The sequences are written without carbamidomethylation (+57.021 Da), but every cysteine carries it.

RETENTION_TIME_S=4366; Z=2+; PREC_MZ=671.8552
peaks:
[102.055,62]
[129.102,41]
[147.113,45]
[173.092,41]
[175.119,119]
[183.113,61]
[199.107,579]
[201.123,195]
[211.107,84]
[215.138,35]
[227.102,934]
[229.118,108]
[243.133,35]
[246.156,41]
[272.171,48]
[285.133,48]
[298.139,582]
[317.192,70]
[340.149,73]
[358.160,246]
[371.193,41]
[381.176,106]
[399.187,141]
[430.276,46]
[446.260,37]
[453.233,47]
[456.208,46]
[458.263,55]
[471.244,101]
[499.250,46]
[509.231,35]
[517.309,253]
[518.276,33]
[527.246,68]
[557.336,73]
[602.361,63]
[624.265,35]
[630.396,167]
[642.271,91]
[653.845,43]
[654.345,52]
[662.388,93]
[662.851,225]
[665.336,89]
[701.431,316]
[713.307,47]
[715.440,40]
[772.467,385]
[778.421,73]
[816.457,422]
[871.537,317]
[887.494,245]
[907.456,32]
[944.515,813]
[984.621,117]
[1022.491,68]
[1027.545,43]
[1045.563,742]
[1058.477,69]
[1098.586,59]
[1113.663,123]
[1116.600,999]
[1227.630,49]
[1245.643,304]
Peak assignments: 175.119 -> y1 +R, 246.156 -> y2 +A, 317.192 -> y3 +A, 430.276 -> y4 +L, 517.309 -> y5 +S, 630.396 -> y6 +I, 701.431 -> y7 +A, 816.457 -> y8 +D, 887.494 -> y9 +A, 944.515 -> y10 +G, 1045.563 -> y11 +T, 1116.600 -> y12 +A, 1245.643 -> y13 +E, 227.102 -> b2 +PE, 298.139 -> b3 +A, 399.187 -> b4 +T, 456.208 -> b5 +G, 527.246 -> b6 +A, 642.271 -> b7 +D, 713.307 -> b8 +A, 1027.545 -> y11-H2O, 1098.586 -> y12-H2O, 1227.630 -> y13-H2O, 381.176 -> b4-H2O, 509.231 -> b6-H2O, 624.265 -> b7-H2O, 199.107 -> a2, 371.193 -> a4, 499.250 -> a6, 662.851 -> precursor-H2O++, 173.092 -> int(AT), 183.113 -> int(IS-H2O), 201.123 -> int(IS), 102.055 -> E immonium
Peptide matches:
1) PEATGADAISLAAR, firm, 99%
Elemental formula: C56H95N17O21 | Precursor error: +5.2 ppm | Matched intensity: 75% | Precursor neutral mass: 1341.696 Da | Order not fixed by the main ion series: none

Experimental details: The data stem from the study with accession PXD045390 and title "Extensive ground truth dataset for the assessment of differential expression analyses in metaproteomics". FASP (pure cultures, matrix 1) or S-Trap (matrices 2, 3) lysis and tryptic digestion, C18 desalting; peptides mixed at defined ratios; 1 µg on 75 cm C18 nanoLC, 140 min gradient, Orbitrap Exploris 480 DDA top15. The protease here was trypsin. Instrument = Orbitrap Exploris 480; fragmentation = HCD.